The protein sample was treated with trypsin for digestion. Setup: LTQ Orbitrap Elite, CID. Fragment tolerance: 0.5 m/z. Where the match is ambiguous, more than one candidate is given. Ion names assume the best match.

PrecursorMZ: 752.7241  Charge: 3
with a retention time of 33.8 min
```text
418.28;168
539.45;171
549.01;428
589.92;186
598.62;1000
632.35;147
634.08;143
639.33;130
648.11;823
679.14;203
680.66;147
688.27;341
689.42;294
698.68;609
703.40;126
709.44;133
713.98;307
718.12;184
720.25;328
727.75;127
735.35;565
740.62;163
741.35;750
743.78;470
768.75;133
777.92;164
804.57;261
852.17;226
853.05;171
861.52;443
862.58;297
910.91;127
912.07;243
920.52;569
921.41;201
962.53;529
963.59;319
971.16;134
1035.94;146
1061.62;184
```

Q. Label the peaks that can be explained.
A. y4 418.28, y6 +VD 632.35, y7 +A 703.40, y8 +T 804.57, y9 +G 861.52, y10 +T 962.53, y11 +V 1061.62, y17^2+ 852.17, y19^2+ +TH 971.16, y20^2+ +E 1035.94, b10^2+ 549.01, b11^2+ +V 598.62, b12^2+ +V 648.11, b13^2+ +T 698.68, b14-H2O^2+ 718.12

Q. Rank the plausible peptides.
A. VSETHTVRGEVVTGTAVDSSPK
Est. probability: 99%

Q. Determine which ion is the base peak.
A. Ion: b11^2+. m/z: 598.62. Corresponds to the first 11 residues (VSETHTVRGEV), charge 2+.

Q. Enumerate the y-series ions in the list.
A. y4, y6, y7, y8, y9, y10, y11, y17, y19 and y20.

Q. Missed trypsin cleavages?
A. The chain stayed uncut after R8, which makes 1.

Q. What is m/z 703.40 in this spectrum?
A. Identity of m/z 703.40: y7 - the last 7 residues (AVDSSPK), charge 1+.